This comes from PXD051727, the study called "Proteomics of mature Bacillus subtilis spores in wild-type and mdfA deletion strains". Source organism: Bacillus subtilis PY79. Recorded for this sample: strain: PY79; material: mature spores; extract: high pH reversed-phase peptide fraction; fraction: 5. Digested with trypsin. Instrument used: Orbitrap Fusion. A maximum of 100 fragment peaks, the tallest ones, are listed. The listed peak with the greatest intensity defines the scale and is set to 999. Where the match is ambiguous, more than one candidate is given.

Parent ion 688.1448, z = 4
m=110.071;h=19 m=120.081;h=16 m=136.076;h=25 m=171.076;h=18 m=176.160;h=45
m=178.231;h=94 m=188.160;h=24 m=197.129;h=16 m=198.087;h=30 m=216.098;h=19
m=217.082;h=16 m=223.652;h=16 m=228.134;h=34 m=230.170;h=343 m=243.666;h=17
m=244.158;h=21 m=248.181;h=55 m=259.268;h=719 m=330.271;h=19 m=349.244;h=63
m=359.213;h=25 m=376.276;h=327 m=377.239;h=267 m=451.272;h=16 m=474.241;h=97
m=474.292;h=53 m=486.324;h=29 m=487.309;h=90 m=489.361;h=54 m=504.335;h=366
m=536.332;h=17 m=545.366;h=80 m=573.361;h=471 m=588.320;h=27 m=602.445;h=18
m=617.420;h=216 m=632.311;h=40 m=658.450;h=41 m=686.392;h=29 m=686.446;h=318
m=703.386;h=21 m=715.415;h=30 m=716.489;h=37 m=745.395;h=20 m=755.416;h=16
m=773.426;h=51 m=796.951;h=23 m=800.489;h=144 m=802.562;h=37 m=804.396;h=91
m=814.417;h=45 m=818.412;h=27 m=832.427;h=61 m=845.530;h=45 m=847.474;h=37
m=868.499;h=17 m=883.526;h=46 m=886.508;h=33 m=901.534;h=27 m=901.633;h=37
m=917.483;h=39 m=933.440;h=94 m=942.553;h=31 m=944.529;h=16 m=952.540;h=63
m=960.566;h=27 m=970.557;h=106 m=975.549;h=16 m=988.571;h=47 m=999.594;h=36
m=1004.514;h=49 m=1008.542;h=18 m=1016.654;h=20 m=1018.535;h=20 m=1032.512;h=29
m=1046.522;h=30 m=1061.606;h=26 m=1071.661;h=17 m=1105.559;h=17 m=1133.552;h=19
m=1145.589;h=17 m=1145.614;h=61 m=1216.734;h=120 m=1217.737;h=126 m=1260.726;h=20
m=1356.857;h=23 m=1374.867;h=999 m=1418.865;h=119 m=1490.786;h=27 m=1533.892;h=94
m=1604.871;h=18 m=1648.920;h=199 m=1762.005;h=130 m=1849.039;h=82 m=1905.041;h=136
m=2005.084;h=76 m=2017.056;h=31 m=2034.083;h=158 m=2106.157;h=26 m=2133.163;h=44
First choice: (tmt)-FPVLNTSIDDK(tmt)TDEVIQK(tmt), 0.99
Chemical formula: C115[13C]12H208N25[15N]3O38
Error: -0.6 ppm
Share of listed intensity explained: 54%
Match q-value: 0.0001
Source protein: Dihydrolipoyllysine-residue acetyltransferase component of pyruvate dehydrogenase complex (pdhC, P21883)
Position in protein: 284-301
Protein's organism: Bacillus subtilis
Order taken from the database: none
Labelled peaks: y1 = 376.276 | y2 = 504.335 | y3 = 617.420 | y4 = 716.489 | y5 = 845.530 | y6 = 960.566 | y7 = 1061.606 | y8 = 1418.865 | y9 = 1533.892 | y10 = 1648.920 | y11 = 1762.005 | y12 = 1849.039 | y13^2 = 975.549 | b1 = 377.239 | b2 = 474.292 | b3 = 573.361 | b4 = 686.446 | b5 = 800.489 | b6 = 901.534 | b7 = 988.571 | b13 = 1905.041 | b14 = 2034.083 | b15 = 2133.163 | y2-18 = 486.324 | y2-17 = 487.309 | y2-17^2 = 244.158 | y6-18 = 942.553 | b6-18 = 883.526 | b7-18 = 970.557 | b12-18^2 = 886.508 | b14-17 = 2017.056 | b14-18^2 = 1008.542 | a1 = 349.244 | a3 = 545.366 | a4 = 658.450 | internal PV = 197.129 | internal NT-18 = 198.087 | internal NT = 216.098 | internal TD = 217.082 | internal LN = 228.134 | internal DDK(tmt) = 588.320 | internal K(tmt)TDE = 703.386 | imm(F) = 120.081 | tag ion = 230.170